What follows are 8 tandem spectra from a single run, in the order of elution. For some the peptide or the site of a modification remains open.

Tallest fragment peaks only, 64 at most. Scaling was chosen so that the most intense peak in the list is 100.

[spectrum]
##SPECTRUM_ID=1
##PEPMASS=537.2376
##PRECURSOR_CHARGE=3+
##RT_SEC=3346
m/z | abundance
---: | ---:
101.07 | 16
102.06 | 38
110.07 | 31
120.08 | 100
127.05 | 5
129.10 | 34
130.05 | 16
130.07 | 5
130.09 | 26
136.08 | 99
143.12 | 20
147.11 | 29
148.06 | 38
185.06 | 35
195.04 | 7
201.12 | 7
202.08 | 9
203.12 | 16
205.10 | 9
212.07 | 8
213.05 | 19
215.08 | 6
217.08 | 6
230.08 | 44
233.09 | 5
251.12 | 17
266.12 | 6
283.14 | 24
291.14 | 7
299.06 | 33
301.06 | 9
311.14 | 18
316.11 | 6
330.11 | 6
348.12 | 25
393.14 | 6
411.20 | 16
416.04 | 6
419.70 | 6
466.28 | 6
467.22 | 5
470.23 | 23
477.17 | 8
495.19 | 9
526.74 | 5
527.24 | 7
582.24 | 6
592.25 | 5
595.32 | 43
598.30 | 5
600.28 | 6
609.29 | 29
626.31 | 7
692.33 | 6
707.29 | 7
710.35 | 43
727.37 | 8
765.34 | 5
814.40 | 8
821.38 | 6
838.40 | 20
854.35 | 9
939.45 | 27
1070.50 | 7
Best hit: DNYFMTQN(deam)ERYK
Confidence: 99%
Mods: deamidation on N8; Intensity explained: 64%
Peak labels: [(101.07, "imm. Q"), (102.06, "imm. E"), (120.08, "imm. F"), (129.10, "y1-H2O"), (130.09, "y1-NH3"), (136.08, "imm. Y"), (147.11, "y1"), (202.08, "a2"), (212.07, "b2-H2O"), (213.05, "b2-NH3"), (230.08, "b2"), (283.14, "internal-YF-CO"), (311.14, "internal-YF"), (393.14, "b3"), (411.20, "y6-NH3^2"), (419.70, "y6^2"), (466.28, "y3"), (470.23, "y7^2"), (526.74, "y8-H2O^2"), (527.24, "y8-NH3^2"), (595.32, "y4"), (600.28, "y9-H2O^2"), (609.29, "y9^2"), (692.33, "y5-H2O"), (710.35, "y5"), (821.38, "y6-NH3"), (838.40, "y6"), (939.45, "y7"), (1070.50, "y8")]

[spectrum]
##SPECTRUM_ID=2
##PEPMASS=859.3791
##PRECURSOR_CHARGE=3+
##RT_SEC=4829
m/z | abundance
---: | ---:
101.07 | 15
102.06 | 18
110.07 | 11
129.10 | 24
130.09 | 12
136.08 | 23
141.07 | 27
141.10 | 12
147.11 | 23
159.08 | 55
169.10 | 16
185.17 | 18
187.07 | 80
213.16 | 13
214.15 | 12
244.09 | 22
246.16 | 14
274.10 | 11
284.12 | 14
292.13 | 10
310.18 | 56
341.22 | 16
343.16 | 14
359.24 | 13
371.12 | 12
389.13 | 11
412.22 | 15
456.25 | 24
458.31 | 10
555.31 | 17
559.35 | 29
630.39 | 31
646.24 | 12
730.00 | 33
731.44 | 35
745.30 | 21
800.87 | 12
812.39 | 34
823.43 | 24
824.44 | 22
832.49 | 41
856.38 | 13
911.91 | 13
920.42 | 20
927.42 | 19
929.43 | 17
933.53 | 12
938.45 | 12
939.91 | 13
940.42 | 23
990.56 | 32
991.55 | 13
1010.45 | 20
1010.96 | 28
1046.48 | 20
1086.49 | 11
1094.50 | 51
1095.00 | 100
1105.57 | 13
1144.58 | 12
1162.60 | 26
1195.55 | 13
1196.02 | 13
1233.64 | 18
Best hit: GESDPAYQQYQDAANN(deam)LREDYK
Confidence: 85%
Mods: deamidation on N16; Intensity explained: 47%
Peak labels: [(101.07, "imm. Q"), (102.06, "imm. E"), (129.10, "y1-H2O"), (130.09, "y1-NH3"), (136.08, "imm. Y"), (147.11, "y1"), (159.08, "a2"), (187.07, "b2"), (274.10, "b3"), (284.12, "internal-DPA"), (310.18, "y2"), (343.16, "internal-NN(deam)L"), (371.12, "b4-H2O"), (389.13, "b4"), (412.22, "y6^2"), (800.87, "y13^2"), (823.43, "y6"), (856.38, "y14-NH3^2"), (920.42, "y15-NH3^2"), (938.45, "y7"), (1010.45, "y16^2"), (1010.96, "y16^2 M+1"), (1094.50, "y18^2"), (1095.00, "y18^2 M+1")]

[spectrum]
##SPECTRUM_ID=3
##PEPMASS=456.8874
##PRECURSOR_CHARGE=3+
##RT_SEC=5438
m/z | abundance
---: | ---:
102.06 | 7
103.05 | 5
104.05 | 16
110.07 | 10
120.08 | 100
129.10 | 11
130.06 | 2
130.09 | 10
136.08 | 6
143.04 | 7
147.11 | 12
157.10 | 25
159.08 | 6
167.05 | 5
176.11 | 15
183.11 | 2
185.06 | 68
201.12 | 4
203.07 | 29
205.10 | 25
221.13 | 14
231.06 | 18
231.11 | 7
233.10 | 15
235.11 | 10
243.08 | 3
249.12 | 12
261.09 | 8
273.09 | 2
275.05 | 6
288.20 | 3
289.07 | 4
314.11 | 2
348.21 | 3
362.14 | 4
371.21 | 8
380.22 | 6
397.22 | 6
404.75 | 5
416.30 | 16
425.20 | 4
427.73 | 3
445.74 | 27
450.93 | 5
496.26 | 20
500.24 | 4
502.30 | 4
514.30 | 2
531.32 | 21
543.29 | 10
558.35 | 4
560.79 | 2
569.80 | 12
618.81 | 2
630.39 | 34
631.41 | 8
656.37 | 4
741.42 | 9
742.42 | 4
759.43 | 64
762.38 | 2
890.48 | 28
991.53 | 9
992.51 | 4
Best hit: DDFTMEVDRLK
Confidence: 99%
Mods: none; Intensity explained: 69%
Peak labels: [(102.06, "imm. E"), (104.05, "imm. M"), (120.08, "imm. F"), (129.10, "y1-H2O"), (130.09, "y1-NH3"), (147.11, "y1"), (203.07, "a2"), (205.10, "internal-TM-CO"), (221.13, "internal-FT-CO"), (231.06, "b2"), (231.11, "internal-FT-H2O"), (233.10, "internal-TM"), (243.08, "internal-ME-H2O"), (249.12, "internal-FT"), (261.09, "internal-ME"), (371.21, "y6-H2O^2"), (380.22, "y6^2"), (416.30, "y3"), (445.74, "y7^2"), (496.26, "y8^2"), (500.24, "internal-EVDR"), (514.30, "y4-NH3"), (531.32, "y4"), (560.79, "y9-H2O^2"), (569.80, "y9^2"), (630.39, "y5"), (741.42, "y6-H2O"), (742.42, "y6-NH3"), (759.43, "y6"), (890.48, "y7"), (991.53, "y8")]

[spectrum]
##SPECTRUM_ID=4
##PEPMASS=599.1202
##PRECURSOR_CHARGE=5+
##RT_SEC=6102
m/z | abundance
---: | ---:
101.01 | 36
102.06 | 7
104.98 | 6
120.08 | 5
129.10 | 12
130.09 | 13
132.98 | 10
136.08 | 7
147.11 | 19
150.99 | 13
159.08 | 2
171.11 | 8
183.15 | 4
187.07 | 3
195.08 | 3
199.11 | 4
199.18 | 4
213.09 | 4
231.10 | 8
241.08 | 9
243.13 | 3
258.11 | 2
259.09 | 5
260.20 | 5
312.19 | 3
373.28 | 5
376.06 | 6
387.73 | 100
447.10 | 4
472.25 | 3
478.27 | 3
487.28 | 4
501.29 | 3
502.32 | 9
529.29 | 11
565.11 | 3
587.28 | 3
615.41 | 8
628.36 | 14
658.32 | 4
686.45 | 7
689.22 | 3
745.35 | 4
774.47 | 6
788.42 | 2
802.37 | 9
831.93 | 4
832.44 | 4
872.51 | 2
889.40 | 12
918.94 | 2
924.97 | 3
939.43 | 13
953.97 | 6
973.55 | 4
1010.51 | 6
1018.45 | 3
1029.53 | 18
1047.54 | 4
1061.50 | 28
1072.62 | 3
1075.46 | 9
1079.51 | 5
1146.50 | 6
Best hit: TPIAVRFSTVAGESGSADTVRDPRGFAVK
Confidence: 90%
Mods: none; Intensity explained: 44%
Peak labels: [(102.06, "imm. E"), (120.08, "imm. F"), (129.10, "y1-H2O"), (130.09, "y1-NH3"), (147.11, "y1"), (171.11, "a2"), (199.11, "b2"), (258.11, "internal-AGE"), (312.19, "b3"), (387.73, "y7^2"), (472.25, "internal-DTVR"), (478.27, "b9-H2O^2"), (487.28, "b9^2"), (529.29, "internal-PRGFA"), (628.36, "internal-PRGFAV"), (774.47, "y7"), (788.42, "y15^2"), (831.93, "y16^2"), (832.44, "y16^2 M+1"), (924.97, "y18^2"), (973.55, "b9"), (1072.62, "b10")]

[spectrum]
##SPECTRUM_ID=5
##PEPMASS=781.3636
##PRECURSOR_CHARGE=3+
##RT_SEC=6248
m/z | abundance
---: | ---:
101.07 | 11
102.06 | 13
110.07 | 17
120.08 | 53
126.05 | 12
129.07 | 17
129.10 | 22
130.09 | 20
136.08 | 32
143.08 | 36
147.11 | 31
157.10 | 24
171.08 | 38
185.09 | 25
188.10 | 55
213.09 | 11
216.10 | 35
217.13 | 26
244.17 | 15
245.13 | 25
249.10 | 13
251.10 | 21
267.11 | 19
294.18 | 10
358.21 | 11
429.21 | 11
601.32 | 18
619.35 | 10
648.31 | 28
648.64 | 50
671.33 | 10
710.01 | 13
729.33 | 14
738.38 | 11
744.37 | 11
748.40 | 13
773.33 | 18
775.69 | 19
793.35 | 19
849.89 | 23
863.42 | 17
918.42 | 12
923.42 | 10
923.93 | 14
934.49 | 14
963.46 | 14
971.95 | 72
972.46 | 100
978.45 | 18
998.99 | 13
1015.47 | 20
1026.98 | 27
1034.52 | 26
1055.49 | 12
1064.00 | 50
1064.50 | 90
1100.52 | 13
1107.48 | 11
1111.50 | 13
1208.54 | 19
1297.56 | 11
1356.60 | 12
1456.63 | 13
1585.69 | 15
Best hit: NTPSPFIETFTEDDEASRASK
Confidence: 99%
Mods: none; Intensity explained: 54%
Peak labels: [(102.06, "imm. E"), (120.08, "imm. F"), (129.10, "y1-H2O"), (130.09, "y1-NH3"), (147.11, "y1"), (188.10, "a2"), (216.10, "b2"), (358.21, "internal-PFI"), (429.21, "internal-PSPF"), (619.35, "y6"), (748.40, "y7"), (775.69, "precursor-NH3^3"), (793.35, "y14^2"), (849.89, "y15^2"), (863.42, "y8"), (923.42, "y16^2"), (923.93, "y16^2 M+1"), (971.95, "y17^2"), (972.46, "y17^2 M+1"), (978.45, "y9"), (1015.47, "y18^2"), (1055.49, "y19-NH3^2"), (1064.00, "y19^2"), (1064.50, "y19^2 M+1"), (1107.48, "y10"), (1208.54, "y11"), (1456.63, "y13"), (1585.69, "y14")]

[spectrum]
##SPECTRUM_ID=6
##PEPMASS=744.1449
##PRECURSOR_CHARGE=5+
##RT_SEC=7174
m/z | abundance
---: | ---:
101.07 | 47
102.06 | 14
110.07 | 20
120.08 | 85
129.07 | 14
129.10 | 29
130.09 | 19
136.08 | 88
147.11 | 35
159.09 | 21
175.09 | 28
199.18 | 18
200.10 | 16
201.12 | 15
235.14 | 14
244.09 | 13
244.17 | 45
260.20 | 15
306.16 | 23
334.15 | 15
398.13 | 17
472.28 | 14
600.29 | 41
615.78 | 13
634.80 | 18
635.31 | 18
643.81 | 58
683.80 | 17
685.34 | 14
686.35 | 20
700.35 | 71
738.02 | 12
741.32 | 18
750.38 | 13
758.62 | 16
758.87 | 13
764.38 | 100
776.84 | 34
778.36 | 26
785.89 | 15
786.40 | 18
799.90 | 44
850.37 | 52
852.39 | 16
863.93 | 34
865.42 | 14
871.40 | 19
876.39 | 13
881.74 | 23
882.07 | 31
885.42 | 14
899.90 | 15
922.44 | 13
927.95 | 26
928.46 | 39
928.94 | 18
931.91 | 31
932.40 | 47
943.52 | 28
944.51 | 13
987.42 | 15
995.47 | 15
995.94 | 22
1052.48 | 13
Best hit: ASQRRQDLEDSLQAQQYFADANEAESWM(ox)REK
Confidence: 90%
Mods: oxidation on M28; Intensity explained: 66%
Peak labels: [(101.07, "imm. Q"), (102.06, "imm. E"), (120.08, "imm. F"), (129.10, "y1-H2O"), (130.09, "y1-NH3"), (136.08, "imm. Y"), (147.11, "y1"), (159.09, "imm. W"), (200.10, "internal-QA"), (201.12, "internal-SL"), (244.09, "internal-QD"), (600.29, "b10^2"), (634.80, "b11-H2O^2"), (635.31, "b11-NH3^2"), (643.81, "b11^2"), (683.80, "y11^2"), (700.35, "b12^2"), (741.32, "y12^2"), (764.38, "b13^2"), (776.84, "y13^2"), (799.90, "b14^2"), (850.37, "y14^2"), (852.39, "y6"), (863.93, "b15^2"), (899.90, "y15-CH4SO^2"), (927.95, "b16^2"), (928.46, "b16^2 M+1"), (931.91, "y15^2"), (932.40, "y15^2 M+1"), (987.42, "y16-NH3^2"), (995.94, "y16^2"), (1052.48, "y8")]

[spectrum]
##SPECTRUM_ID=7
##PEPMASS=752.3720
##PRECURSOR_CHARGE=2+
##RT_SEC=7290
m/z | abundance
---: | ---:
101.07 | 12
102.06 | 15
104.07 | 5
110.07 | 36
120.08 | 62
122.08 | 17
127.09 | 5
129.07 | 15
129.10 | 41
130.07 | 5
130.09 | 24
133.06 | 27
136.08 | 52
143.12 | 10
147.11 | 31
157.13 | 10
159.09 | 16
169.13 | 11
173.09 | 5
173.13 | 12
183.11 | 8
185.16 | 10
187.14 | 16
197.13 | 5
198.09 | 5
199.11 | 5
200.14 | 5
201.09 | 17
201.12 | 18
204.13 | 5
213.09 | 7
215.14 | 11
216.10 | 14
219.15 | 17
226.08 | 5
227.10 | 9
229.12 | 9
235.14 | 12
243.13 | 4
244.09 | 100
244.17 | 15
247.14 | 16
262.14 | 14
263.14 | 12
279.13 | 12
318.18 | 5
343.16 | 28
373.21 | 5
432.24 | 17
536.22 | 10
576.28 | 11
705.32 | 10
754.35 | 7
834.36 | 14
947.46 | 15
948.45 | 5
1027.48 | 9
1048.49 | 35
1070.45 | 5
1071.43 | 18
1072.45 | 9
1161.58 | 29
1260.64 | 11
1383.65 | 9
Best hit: NQ(deam)VLTLEEWQDK
Confidence: 50%
Competing matches: N(deam)QVLTLEEWQDK, probability 50%
The fragments leave the site open.
Peak labels (top candidate): [(101.07, "imm. Q"), (102.06, "imm. E"), (129.10, "y1-H2O"), (130.09, "y1-NH3"), (147.11, "y1"), (159.09, "imm. W"), (216.10, "a2"), (226.08, "b2-H2O"), (244.09, "b2"), (262.14, "y2"), (343.16, "b3"), (576.28, "y4"), (705.32, "y5"), (834.36, "y6"), (1048.49, "y8"), (1161.58, "y9"), (1260.64, "y10")]

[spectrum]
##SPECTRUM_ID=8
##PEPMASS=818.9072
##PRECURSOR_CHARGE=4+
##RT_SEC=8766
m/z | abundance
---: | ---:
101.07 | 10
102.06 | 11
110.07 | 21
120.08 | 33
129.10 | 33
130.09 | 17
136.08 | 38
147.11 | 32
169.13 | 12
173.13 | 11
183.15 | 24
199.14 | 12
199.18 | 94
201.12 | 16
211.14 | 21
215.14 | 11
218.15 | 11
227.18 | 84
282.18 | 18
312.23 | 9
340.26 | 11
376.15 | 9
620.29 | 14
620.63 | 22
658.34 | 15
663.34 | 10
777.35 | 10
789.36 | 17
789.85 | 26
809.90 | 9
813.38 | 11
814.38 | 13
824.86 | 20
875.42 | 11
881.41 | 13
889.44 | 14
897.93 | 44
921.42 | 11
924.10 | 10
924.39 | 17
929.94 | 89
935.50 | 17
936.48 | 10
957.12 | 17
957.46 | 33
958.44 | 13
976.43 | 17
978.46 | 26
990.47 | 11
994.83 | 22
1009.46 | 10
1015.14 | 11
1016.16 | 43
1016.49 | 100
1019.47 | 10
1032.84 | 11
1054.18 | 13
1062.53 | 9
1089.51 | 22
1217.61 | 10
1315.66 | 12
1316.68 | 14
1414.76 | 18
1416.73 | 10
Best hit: ILIYNRPNMEAVPLAPGRDLDWDEEM(ox)AK
Confidence: 90%
Mods: oxidation on M26; Intensity explained: 67%
Peak labels: [(102.06, "imm. E"), (129.10, "y1-H2O"), (130.09, "y1-NH3"), (136.08, "imm. Y"), (147.11, "y1"), (183.15, "internal-PL-CO"), (199.18, "a2"), (201.12, "y2-NH3"), (211.14, "internal-PL"), (218.15, "y2"), (227.18, "b2"), (282.18, "internal-PLA"), (340.26, "b3"), (620.29, "y16^3"), (620.63, "y16^3 M+1"), (658.34, "b11^2"), (789.36, "y13^2"), (789.85, "y13^2 M+1"), (824.86, "y14^2"), (881.41, "y15^2"), (897.93, "y16-CH4SO^2"), (921.42, "y16-NH3^2"), (924.10, "y24^3"), (924.39, "y7"), (929.94, "y16^2"), (978.46, "y25^3"), (1016.16, "y26^3"), (1016.49, "y26^3 M+1"), (1315.66, "b11"), (1316.68, "b23-H2O^2"), (1414.76, "b12")]

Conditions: Sample source (organism): Homo sapiens. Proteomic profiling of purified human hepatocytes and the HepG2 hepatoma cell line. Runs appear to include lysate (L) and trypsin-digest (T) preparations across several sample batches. Recorded for this sample: method: Q Exactive, LC-MS/MS. Digestion: trypsin. Peptides were fragmented with HCD.